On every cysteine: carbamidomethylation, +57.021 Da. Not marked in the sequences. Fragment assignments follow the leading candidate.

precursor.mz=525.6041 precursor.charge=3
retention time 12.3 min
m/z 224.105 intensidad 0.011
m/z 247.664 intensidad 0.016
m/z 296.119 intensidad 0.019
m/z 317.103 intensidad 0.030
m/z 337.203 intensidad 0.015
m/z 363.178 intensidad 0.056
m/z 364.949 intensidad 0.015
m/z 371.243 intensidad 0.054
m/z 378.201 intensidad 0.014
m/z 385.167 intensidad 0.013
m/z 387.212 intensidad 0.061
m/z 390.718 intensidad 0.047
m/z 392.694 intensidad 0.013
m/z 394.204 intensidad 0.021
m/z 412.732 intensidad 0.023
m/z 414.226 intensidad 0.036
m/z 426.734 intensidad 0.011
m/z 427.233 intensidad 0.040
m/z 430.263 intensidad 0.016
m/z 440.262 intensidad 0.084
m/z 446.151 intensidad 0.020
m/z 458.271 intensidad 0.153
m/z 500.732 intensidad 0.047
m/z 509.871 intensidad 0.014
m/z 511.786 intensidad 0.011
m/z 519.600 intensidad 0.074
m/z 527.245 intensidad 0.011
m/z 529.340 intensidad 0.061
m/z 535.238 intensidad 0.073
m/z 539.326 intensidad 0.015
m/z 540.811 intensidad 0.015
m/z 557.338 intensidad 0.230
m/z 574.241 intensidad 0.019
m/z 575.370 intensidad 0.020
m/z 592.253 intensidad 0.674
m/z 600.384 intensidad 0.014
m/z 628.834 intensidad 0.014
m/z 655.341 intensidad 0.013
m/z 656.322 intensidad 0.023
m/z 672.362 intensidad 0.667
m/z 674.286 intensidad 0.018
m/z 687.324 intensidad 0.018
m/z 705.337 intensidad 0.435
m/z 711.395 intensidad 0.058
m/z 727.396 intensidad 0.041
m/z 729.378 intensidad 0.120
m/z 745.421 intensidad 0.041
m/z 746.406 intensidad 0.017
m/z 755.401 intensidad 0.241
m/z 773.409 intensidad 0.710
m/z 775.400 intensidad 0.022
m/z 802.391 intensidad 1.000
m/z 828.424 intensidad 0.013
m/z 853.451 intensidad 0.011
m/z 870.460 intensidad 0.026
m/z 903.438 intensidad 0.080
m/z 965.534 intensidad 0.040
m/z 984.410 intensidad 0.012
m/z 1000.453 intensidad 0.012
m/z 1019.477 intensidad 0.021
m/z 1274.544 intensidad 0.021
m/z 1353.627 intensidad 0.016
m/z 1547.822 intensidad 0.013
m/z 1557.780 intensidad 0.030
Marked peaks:
ion	m/z
y5	535.238
y6 +G	592.253
y7 +L	705.337
y8 +P	802.391
y9 +T	903.438
b3 +RIT	371.243
b4 +S	458.271
b5 +V	557.338
b6 +D	672.362
b7 +T	773.409
b7^2	387.212
b8 +P	870.460
y6-H2O	574.241
y7-H2O	687.324
y8-H2O^2	392.694
y10-H2O	1000.453
y10-H2O^2	500.732
b4-H2O	440.262
b5-H2O	539.326
b6-NH3	655.341
b7-H2O	755.401
b7-H2O^2	378.201
b8-NH3	853.451
b8-H2O^2	426.734
b9-H2O	965.534
b10-H2O^2	511.786
a5	529.340
a7	745.421
prec-H2O^3	519.600
internal-PLGGDS	527.245
Sequence: RITSVDTPLGGDSEK (0.99)
Modifications: none; Explained intensity: 85%; Backbone bonds with an ion: 8 of 14; Measured neutral mass: 1573.790 Da

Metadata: enzyme=trypsin. The instrument was timsTOF Pro.